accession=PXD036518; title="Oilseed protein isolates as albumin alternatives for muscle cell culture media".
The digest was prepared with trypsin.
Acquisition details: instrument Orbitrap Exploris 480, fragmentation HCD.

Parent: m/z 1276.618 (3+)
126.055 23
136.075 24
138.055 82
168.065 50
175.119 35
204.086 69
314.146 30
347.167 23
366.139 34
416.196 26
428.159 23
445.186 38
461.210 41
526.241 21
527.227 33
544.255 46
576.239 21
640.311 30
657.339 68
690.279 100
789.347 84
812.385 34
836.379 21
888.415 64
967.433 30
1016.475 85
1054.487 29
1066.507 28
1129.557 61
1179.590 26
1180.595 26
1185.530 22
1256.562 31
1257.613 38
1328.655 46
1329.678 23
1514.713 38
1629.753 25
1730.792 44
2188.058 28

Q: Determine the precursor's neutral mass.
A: Result 3826.832 Da; calc: (m/z − 1.00728) × 3.

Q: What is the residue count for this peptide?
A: It has 35 residues.

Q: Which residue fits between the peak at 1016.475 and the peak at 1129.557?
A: A gap of 113.082 fits leucine or isoleucine (L/I), residue mass 113.084.

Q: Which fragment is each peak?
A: {"175.119": "y_1 +R", "347.167": "y_3 +GD", "461.210": "y_4 +N", "576.239": "y_5 +D", "690.279": "y_6 +N", "789.347": "y_7 +V", "888.415": "y_8 +V", "1016.475": "y_9 +Q", "1129.557": "y_10 +I", "1257.613": "y_11 +Q", "1328.655": "y_12 +A", "1514.713": "y_14 +GE", "1629.753": "y_15 +D", "1730.792": "y_16 +T", "314.146": "b_3 +QNA", "445.186": "b_4 +M", "544.255": "b_5 +V", "657.339": "b_6 +L", "2188.058": "y_20-NH3", "428.159": "b_4-NH3", "526.241": "b_5-H2O", "527.227": "b_5-NH3", "640.311": "b_6-NH3", "416.196": "int NAMV", "136.075": "Y immonium"}

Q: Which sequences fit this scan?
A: QNAMVLPQWNANANAVLYVTDGEAQIQVVNDNGDR
Estimated probability: 99%